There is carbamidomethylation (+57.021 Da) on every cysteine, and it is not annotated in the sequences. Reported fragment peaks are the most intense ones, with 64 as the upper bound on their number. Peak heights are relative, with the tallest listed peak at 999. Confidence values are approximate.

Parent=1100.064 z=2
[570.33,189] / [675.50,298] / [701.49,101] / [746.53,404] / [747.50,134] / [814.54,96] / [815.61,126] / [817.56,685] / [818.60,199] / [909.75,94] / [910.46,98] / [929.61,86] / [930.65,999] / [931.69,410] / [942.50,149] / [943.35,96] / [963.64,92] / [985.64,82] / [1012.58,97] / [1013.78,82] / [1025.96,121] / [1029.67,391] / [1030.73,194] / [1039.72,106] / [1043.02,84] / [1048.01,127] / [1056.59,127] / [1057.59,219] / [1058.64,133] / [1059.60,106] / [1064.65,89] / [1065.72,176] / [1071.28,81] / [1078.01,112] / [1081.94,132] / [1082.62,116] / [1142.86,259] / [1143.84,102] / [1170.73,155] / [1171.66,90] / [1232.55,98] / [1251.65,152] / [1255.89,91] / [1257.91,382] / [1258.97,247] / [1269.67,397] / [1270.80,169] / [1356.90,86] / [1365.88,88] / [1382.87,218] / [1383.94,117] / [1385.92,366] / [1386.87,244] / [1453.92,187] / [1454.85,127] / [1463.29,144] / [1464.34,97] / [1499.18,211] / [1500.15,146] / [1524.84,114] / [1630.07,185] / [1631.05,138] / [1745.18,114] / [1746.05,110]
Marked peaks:
675.50: y6
746.53: y7 +A
817.56: y8 +A
930.65: y9 +L
1029.67: y10 +V
1142.86: y11 +L
1257.91: y12 +D
1385.92: y13 +Q
1499.18: y14 +L
1630.07: y15 +M
815.61: y15(2+)
1745.18: y16 +D
929.61: y17(2+) +I
570.33: b5
701.49: b6 +M
814.54: b7 +L
942.50: b8 +Q
1057.59: b9 +D
1170.73: b10 +L
1269.67: b11 +V
1382.87: b12 +L
1453.92: b13 +A
1524.84: b14 +A
1039.72: b9-18
1251.65: b11-18
1365.88: b12-17
747.50: y7 M+1
818.60: y8 M+1
931.69: y9 M+1
943.35: b8 M+1
1030.73: y10 M+1
1058.64: b9 M+1
1143.84: y11 M+1
1171.66: b10 M+1
1258.97: y12 M+1
1270.80: b11 M+1
1383.94: b12 M+1
1386.87: y13 M+1
1454.85: b13 M+1
1500.15: y14 M+1
1631.05: y15 M+1
1746.05: y16 M+1
Putative peptide: PEDIDMLQDLVLAATNEALK
Chance of being right: 0.99
Modified residues: none
Share of listed intensity explained: 80%
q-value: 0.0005
Source protein: Nucleoid-associated protein YaaK (yaaK, P24281)
Position in protein: 65-84
Neutral mass: 2198.113 Da
Stretches of unproven order: P1-D3, T15-K20

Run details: The sample under study is from Bacillus subtilis subsp. subtilis str. 168. The sample: strain: 168 trp+; material: cells (intracellular proteins); extract: Lys-C digest; method: LTQ Orbitrap Elite, CID. Fragmentation type: CID. The fragment scans are low resolution (about ±0.5 m/z).